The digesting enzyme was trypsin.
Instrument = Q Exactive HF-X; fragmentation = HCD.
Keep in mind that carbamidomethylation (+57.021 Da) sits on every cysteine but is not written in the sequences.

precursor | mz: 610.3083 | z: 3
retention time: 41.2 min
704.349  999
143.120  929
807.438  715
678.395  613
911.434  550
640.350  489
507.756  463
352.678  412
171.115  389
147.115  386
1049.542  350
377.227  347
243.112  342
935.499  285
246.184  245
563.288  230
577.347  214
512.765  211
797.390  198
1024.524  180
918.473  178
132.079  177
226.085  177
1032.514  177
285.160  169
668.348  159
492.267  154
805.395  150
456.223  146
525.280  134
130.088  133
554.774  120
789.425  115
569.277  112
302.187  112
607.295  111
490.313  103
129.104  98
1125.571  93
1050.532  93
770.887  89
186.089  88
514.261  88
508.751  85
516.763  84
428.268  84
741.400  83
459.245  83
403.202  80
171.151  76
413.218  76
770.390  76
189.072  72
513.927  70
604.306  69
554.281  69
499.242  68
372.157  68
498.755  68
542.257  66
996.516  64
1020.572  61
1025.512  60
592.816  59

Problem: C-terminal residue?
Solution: It is arginine (R).

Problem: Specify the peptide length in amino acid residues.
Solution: Its length is 16 residues.

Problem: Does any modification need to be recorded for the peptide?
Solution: Yes. What should be reported: oxidation on M14.

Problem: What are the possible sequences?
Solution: RPGEEVENLTPDIM(ox)GR, confident

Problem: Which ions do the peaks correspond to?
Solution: 492.27: y4+ | 607.30: y5+ | 704.35: y6+ | 352.68: y6++ | 805.40: y7+ | 403.20: y7++ | 918.47: y8+ | 516.76: y9++ | 569.28: b5+ | 668.35: b6+ | 797.39: b7+ | 911.43: b8+ | 456.22: b8++ | 1024.52: b9+ | 512.77: b9++ | 1125.57: b10+ | 563.29: b10++ | 428.27: y4-CH4SO+ | 741.40: y7-CH4SO+ | 507.76: y9-H2O++ | 554.28: b10-H2O++ | 554.77: b10-NH3++ | 640.35: a6+ | 604.31: precursor-H2O+++
Looks chimeric with: GLNQETSIMVK (2+), giving 147.12: y1+ | 171.12: b2+ | 246.18: y2+ | 285.16: b3+ | 377.23: y3+ | 413.22: b4+ | 490.31: y4+ | 577.35: y5+ | 678.40: y6+ | 807.44: y7+ | 935.50: y8+ | 1049.54: y9+